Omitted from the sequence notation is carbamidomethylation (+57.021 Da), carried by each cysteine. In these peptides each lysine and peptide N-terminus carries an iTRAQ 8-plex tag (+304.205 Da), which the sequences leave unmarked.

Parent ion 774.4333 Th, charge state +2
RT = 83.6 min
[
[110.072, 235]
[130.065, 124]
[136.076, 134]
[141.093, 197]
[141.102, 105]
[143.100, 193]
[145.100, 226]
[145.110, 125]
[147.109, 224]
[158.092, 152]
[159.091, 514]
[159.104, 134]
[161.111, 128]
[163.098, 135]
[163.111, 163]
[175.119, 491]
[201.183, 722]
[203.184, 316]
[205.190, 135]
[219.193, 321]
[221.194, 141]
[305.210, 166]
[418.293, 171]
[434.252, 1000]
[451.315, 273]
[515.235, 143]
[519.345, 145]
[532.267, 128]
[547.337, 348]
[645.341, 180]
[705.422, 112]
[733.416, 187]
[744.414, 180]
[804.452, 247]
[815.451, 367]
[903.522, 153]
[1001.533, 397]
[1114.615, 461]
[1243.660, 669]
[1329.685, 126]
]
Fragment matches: 175.119 [y1] | 532.267 [y4] | 645.341 [y5] | 744.414 [y6] | 815.451 [y7] | 1001.533 [y8] | 1114.615 [y9] | 434.252 [b1] | 547.337 [b2] | 733.416 [b3] | 804.452 [b4] | 903.522 [b5] | 158.092 [y1-NH3] | 515.235 [y4-NH3] | 519.345 [a2] | 705.422 [a3] | 159.091 [immonium W] | 305.210 [whole tag]
Rank 1: ELWAVLNGWR
Match confidence: 99%
PTMs: only the fixed ones | Chemical formula: C66[13C]7H110N19[15N]O17 | Bond coverage: 7 of 9 | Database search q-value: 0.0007 | From protein: Sorcin (SRI, P30626) | Taxon: Homo sapiens | Residues whose order the peaks leave open: N7-W9

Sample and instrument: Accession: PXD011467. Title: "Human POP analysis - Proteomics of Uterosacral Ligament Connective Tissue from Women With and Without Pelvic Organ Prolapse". Organism(s): Homo sapiens. Sample details: material: uterosacral ligament connective tissue. The proteins underwent trypsin digestion. Instrument | Q Exactive.